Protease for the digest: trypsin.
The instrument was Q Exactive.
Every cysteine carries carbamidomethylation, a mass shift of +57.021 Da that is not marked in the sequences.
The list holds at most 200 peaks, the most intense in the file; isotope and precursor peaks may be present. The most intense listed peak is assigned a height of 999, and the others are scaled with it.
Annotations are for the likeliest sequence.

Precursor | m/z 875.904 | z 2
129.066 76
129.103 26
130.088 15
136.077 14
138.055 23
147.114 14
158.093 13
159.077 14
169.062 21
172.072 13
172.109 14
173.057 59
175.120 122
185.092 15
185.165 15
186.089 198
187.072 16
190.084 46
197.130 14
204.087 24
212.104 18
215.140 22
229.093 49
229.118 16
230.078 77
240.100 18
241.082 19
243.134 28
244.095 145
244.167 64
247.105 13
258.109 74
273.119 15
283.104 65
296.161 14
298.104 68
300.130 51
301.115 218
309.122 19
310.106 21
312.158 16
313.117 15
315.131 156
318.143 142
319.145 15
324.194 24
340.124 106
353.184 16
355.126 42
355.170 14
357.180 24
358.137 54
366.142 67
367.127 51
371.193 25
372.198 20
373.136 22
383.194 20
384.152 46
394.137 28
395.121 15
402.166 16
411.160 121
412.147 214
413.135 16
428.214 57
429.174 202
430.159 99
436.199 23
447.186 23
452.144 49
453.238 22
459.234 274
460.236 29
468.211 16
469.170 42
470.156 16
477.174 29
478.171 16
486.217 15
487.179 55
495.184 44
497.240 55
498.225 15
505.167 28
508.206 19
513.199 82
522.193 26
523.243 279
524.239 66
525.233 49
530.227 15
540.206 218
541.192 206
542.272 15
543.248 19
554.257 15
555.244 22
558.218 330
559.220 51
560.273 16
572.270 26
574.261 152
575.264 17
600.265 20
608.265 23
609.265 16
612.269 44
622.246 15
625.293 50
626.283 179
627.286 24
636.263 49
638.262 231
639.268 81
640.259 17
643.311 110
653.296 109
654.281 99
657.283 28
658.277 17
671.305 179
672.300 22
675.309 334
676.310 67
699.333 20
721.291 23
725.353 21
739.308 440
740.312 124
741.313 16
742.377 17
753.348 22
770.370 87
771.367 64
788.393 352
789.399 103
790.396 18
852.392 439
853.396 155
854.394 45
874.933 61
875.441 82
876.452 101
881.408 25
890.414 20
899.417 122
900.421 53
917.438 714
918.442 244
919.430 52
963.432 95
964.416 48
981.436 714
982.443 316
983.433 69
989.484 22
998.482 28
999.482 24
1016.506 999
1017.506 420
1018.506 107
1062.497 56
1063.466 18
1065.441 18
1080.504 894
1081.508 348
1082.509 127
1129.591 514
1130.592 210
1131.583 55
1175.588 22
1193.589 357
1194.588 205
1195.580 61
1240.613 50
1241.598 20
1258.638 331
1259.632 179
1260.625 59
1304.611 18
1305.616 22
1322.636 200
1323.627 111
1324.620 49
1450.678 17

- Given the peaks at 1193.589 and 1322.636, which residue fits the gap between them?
  The residue mass of glutamate (E) is 129.043, which matches the gap of 129.047.

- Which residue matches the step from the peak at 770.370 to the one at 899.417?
  The observed gap, 129.047, agrees with the residue mass of glutamate (E), 129.043.

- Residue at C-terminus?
  Arginine, written R.

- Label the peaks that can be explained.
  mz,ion
175.120,y_1
436.199,y_3
638.262,y_5
739.308,y_6
852.392,y_7
981.436,y_8
1080.504,y_9
1193.589,y_10
1322.636,y_11
1450.678,y_12
129.066,b_2
244.095,b_3
301.115,b_4
429.174,b_5
558.218,b_6
671.305,b_7
770.370,b_8
899.417,b_9
158.093,y_1-NH3
372.198,y_3-CH4SO
459.234,y_4-CH4SO
574.261,y_5-CH4SO
675.309,y_6-CH4SO
721.291,y_6-H2O
788.393,y_7-CH4SO
917.438,y_8-CH4SO
963.432,y_8-H2O
964.416,y_8-NH3
1016.506,y_9-CH4SO
1062.497,y_9-H2O
1063.466,y_9-NH3
1129.591,y_10-CH4SO
1175.588,y_10-H2O
1258.638,y_11-CH4SO
1304.611,y_11-H2O
1305.616,y_11-NH3
283.104,b_4-H2O
411.160,b_5-H2O
412.147,b_5-NH3
540.206,b_6-H2O
541.192,b_6-NH3
653.296,b_7-H2O
654.281,b_7-NH3
753.348,b_8-NH3
881.408,b_9-H2O
273.119,a_4
530.227,a_6
643.311,a_7
742.377,a_8
173.057,internal GD
186.089,internal GQ
197.130,internal LT-H2O
215.140,internal LT
229.118,internal VE
230.078,internal GDG
240.100,internal QE-H2O
243.134,internal EI
258.109,internal QE
315.131,internal GQE
353.184,internal QEI-H2O
358.137,internal GDGQ
371.193,internal QEI
428.214,internal GQEI
430.159,internal DGQE
460.236,y_4-CH4SO isotope
559.220,b_6 isotope
575.264,y_5-CH4SO isotope
639.268,y_5 isotope
676.310,y_6-CH4SO isotope
740.312,y_6 isotope
741.313,y_6 2nd isotope
771.367,b_8 isotope
789.399,y_7-CH4SO isotope
790.396,y_7-CH4SO 2nd isotope
853.396,y_7 isotope
854.394,y_7 2nd isotope
900.421,b_9 isotope
918.442,y_8-CH4SO isotope
982.443,y_8 isotope
1017.506,y_9-CH4SO isotope
1018.506,y_9-CH4SO 2nd isotope
1081.508,y_9 isotope
1082.509,y_9 2nd isotope
1130.592,y_10-CH4SO isotope
1194.588,y_10 isotope
1259.632,y_11-CH4SO isotope
1260.625,y_11-CH4SO 2nd isotope

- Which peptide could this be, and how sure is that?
  AGDGQEIVELTDSNM(+15.99)R
Match probability: 99%